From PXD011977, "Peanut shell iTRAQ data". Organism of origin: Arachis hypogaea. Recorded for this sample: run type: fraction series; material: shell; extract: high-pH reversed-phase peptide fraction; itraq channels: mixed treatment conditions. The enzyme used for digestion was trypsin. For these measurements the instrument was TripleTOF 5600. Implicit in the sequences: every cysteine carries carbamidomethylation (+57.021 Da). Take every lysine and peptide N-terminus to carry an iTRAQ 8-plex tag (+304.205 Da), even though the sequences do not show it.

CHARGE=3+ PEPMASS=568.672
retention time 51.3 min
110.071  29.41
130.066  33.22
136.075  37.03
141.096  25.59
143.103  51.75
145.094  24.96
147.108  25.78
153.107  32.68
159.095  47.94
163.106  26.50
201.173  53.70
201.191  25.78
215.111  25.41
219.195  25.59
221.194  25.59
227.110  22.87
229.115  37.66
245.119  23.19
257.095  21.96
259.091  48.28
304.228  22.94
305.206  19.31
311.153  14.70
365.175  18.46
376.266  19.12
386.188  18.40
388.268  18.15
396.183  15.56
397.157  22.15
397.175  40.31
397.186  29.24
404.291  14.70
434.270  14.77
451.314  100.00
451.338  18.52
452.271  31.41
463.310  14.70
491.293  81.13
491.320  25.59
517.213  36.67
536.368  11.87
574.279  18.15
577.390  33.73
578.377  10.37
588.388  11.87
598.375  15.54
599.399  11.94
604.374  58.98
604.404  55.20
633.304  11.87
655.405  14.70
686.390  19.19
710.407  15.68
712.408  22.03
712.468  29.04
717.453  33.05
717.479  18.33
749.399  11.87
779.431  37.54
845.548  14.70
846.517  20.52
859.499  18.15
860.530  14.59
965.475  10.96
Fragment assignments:
y_1: 451.314
b_1: 491.293
b_2: 604.374
b_3: 717.453
y_5: 859.499
y_2: 598.375
y_3: 655.405
Top hit: WLLQFGGFK
Probability correct: 99%
Runners-up: none in contention
PTMs: only the fixed ones; Chemical formula: C70[13C]14H126N18[15N]2O17; Share of listed intensity explained: 18%; Residues the ladder does not order: F5-G6